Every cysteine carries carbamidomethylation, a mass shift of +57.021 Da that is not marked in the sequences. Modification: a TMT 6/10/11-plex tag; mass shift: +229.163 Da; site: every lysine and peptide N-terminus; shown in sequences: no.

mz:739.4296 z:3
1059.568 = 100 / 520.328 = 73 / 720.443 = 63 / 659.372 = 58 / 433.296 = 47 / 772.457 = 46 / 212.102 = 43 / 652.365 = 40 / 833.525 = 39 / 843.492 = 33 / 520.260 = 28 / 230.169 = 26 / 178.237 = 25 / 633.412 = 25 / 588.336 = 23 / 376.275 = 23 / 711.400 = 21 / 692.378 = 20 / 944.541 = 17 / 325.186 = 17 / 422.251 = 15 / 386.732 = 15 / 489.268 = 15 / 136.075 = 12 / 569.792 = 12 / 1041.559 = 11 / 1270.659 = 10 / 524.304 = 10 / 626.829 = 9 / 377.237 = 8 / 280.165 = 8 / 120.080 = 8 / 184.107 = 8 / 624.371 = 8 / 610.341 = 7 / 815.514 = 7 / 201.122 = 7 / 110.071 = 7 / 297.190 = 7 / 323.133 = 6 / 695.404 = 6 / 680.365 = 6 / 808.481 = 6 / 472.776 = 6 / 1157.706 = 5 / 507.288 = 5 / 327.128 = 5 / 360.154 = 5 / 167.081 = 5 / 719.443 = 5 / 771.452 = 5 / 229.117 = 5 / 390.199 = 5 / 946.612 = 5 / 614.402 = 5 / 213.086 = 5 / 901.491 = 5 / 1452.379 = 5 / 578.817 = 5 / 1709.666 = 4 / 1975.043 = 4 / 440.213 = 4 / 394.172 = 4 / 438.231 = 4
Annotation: 376.275 y1 +K, 433.296 y2 +G, 520.328 y3 +S, 633.412 y4 +L, 720.443 y5 +S, 833.525 y6 +L, 946.612 y7 +I, 1157.706 y9 +PN, 390.199 b1 +C, 489.268 b2 +V, 588.336 b3 +V, 659.372 b4 +A, 772.457 b5 +L, 843.492 b6 +A, 944.541 b7 +T, 1059.568 b8 +D, 1270.659 b10 +PN, 815.514 y6-H2O, 1041.559 b8-H2O, 184.107 internal PN-CO, 201.122 internal LS, 212.102 internal PN, 213.086 internal DP, 325.186 internal PNI, 327.128 internal DPN, 440.213 internal DPNI, 230.169 tag ion
Suggested sequence: CVVALATDPNILSLSGK (99%)
Modifications: only the fixed ones | Molecular formula: C92[13C]8H172N22[15N]2O29S | Theoretical neutral mass: 2215.2652 Da | Precursor error: +0.8 ppm | Intensity explained: 67% | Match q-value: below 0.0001 | Protein match: Dehydrogenase/reductase 1 (DHRS1, A0ABI8A5J3) | Protein positions: 235-251 | Order taken from the database: P9-N10

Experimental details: The sample derives from Felis catus. The sample: material: kidney cortex. Proteins were digested with trypsin. Spectra were acquired on Orbitrap Fusion Lumos.